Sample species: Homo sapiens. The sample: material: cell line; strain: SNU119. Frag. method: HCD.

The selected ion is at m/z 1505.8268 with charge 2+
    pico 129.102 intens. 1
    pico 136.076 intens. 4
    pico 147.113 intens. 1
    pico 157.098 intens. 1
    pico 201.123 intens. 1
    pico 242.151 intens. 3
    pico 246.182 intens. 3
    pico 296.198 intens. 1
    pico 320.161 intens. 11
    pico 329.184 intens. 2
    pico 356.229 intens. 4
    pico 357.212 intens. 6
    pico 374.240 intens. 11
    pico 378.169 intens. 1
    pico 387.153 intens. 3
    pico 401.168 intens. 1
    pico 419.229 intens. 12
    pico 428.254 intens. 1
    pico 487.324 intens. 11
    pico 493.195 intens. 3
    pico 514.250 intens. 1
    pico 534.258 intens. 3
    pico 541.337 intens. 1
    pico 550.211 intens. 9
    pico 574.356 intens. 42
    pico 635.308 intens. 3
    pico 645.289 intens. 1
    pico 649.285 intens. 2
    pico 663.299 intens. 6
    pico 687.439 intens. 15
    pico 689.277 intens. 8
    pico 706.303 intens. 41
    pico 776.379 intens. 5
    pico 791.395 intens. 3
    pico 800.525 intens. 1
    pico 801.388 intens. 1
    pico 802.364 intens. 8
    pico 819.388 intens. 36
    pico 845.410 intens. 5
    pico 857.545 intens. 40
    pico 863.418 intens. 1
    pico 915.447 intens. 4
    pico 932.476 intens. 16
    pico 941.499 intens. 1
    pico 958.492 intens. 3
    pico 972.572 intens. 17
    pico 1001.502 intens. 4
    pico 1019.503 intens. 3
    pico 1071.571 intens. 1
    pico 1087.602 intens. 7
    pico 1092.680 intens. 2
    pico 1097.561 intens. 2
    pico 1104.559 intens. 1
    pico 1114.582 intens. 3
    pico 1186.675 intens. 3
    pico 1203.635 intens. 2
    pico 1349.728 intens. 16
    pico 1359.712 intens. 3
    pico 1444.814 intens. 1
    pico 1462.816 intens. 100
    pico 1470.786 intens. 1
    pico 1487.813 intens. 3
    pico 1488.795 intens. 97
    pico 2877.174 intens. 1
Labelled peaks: 1462.816 (y13+) | 574.356 (y5+) | 857.545 (y8+) | 972.572 (y9+) | 1349.728 (y12+) | 687.439 (y6+) | 487.324 (y4+) | 374.240 (y3+) | 1087.602 (y10+) | 357.212 (y3-NH3+) | 356.229 (y3-H2O+) | 136.076 (imm Y) | 493.195 (int(YVDD)) | 246.182 (y2+) | 387.153 (int(VDDG)) | 1186.675 (y11+) | 242.151 (int(LQ)) | 329.184 (int(SLQ)) | 378.169 (int(YVD)) | 201.123 (int(IS)) | 401.168 (int(DDGL)) | 428.254 (int(SLQV)) | 1444.814 (y13-H2O+) | 147.113 (y1+) | 800.525 (y7+) | 157.098 (int(VG)) | 129.102 (y1-H2O+)
Sequence: (+43.01)-YKNIC(+57.02)KVVEVGSKIYVDDGLISLQVK
Confidence: 99%
Formula: C135H224N34O41S | Theoretical neutral mass: 3009.6209 Da | Precursor error: +6.0 ppm | Intensity explained: 49% | Backbone bonds with an ion: 13 of 25 | Precursor neutral mass: 3009.639 Da | Order not fixed by the main ion series: Y1-K13